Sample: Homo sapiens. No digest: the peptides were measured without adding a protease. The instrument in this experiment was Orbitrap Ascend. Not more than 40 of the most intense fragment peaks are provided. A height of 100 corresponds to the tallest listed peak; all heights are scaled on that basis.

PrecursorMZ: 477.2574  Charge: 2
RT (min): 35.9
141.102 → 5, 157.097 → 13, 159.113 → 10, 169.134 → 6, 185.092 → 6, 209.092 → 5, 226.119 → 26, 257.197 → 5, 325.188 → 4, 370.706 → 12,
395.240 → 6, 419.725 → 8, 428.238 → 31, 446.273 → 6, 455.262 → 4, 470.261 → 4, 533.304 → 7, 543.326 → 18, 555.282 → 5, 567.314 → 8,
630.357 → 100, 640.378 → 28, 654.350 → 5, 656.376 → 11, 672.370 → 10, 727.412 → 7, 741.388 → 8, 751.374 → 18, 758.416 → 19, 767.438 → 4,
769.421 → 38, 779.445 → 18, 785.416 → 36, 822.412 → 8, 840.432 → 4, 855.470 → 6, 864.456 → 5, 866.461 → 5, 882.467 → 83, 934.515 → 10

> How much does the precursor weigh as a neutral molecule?
A neutral mass of 952.500 Da follows from (m/z − 1.00728) × 2.

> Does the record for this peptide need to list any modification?
No reportable modification.

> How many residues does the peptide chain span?
9 residues.

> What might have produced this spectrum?
APEERPAAL
Estimated probability: 98%

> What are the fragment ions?
882.467 is y8+, 785.416 is y7+, 751.374 is b7+, 656.376 is y6+, 822.412 is b8+, 141.102 is a2+, 864.456 is y8-H2O+

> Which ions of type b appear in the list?
b7 and b8.

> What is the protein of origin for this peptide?
Solute carrier family 67 member A1 (SLC67A1, Q96BI1), residues 145 to 153.